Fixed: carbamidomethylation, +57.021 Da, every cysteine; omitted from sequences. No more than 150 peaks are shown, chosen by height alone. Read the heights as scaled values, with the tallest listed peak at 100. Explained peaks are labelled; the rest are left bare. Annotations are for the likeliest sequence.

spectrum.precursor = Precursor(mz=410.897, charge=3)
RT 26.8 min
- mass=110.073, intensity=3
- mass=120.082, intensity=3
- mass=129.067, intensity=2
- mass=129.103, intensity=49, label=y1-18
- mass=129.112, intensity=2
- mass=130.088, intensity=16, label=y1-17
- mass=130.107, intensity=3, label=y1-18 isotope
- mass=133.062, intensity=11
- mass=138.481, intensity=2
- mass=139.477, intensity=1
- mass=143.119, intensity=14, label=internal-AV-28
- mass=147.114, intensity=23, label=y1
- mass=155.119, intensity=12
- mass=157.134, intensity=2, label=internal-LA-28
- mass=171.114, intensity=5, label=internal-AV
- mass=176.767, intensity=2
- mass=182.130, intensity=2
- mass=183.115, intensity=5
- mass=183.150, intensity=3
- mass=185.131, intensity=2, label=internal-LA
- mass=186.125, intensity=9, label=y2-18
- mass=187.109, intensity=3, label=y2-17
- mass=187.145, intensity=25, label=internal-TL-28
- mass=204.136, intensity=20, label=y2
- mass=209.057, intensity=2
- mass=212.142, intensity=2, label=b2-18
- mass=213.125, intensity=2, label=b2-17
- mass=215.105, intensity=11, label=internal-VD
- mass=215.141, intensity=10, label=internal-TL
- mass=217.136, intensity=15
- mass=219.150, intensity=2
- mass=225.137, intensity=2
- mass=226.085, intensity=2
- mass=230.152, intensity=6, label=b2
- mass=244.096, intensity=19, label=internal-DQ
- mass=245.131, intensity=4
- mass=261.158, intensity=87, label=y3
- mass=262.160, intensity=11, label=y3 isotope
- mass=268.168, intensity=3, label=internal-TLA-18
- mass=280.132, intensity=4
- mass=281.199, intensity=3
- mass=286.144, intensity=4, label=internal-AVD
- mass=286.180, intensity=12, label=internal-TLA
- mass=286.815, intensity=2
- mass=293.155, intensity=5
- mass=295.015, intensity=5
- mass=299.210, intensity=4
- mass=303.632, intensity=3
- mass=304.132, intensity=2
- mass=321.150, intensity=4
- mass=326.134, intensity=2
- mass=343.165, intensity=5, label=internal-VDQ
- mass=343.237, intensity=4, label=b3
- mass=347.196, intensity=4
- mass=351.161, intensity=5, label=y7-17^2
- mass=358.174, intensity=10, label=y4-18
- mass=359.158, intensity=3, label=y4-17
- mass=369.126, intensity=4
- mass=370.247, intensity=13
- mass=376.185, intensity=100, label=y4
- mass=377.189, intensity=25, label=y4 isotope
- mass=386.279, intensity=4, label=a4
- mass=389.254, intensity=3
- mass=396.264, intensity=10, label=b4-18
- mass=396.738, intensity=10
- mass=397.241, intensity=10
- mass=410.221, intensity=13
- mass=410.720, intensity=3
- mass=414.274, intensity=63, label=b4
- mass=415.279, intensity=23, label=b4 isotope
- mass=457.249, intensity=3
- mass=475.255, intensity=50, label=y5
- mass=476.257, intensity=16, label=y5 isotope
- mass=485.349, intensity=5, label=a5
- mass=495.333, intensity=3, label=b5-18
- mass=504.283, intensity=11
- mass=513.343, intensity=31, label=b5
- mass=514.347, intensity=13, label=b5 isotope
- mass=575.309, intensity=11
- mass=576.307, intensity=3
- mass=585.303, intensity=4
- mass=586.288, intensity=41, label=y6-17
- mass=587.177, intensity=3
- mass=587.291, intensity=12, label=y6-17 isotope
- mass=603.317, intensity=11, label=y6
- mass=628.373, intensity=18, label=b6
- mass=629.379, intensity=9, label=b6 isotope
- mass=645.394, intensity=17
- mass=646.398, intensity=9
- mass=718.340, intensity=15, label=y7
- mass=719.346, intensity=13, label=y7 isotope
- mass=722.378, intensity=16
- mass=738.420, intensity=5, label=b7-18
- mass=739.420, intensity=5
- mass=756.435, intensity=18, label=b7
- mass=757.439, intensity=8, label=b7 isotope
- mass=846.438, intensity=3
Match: KTLAVDQVN[Deamidated]GGK
Chance of being right: 0.99
Mods: deamidation on N9; Calculated mass: 1229.6616 Da; Cleavages seen: 10 of 11; Organism: Homo sapiens; Order not fixed by the main ion series: K1-T2

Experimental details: Taxon: Homo sapiens. Fragmentation | HCD.